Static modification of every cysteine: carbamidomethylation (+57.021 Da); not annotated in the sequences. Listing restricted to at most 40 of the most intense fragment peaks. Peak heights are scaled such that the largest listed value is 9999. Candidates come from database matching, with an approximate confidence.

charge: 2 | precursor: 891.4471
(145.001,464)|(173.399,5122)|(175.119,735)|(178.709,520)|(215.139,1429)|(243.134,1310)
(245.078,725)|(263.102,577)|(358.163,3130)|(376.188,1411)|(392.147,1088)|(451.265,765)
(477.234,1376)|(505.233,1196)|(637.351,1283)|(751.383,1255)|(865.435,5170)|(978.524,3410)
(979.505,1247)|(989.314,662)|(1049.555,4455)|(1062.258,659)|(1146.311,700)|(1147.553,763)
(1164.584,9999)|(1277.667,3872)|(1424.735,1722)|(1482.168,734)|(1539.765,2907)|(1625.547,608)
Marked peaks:
175.119	y1 +R
451.265	y3 +YI
637.351	y4 +W
751.383	y5 +N
865.435	y6 +N
978.524	y7 +L
1049.555	y8 +A
1164.584	y9 +D
1277.667	y10 +L
1424.735	y11 +F
1539.765	y12 +D
243.134	b2 +IE
358.163	b3 +D
505.233	b4 +F
1147.553	y9-17
215.139	a2
477.234	a4
245.078	int(ED)
263.102	int(DF)
376.188	int(DFL)
392.147	int(EDF)
Candidate: IEDFLDALNNWYIR (prob. 99%)
Precursor error: +0.7 ppm
Explained intensity: 82%
Bonds covered: 11 of 13
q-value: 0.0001
Source protein: Isoleucine--tRNA ligase (ileS, A0A0D8FWJ5)
Residues: 738-751
Organism: Ferrimicrobium acidiphilum
Precursor neutral mass: 1780.880 Da
Order not fixed by the main ion series: I1-E2, Y12-I13

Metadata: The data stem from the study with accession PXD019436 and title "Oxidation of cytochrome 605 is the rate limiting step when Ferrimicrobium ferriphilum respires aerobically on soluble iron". In terms of species, the sample is from Ferrimicrobium acidiphilum DSM 19497. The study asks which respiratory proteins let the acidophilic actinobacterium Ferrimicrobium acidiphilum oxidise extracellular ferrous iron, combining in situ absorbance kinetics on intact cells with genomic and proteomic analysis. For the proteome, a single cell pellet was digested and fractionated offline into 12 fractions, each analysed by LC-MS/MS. Recorded for this sample: run type: fraction series; strain: DSM 19497; material: cells; fraction: basic reverse phase fraction 05. Proteolysis was carried out with trypsin. How were the spectra acquired? On Orbitrap Fusion, using HCD.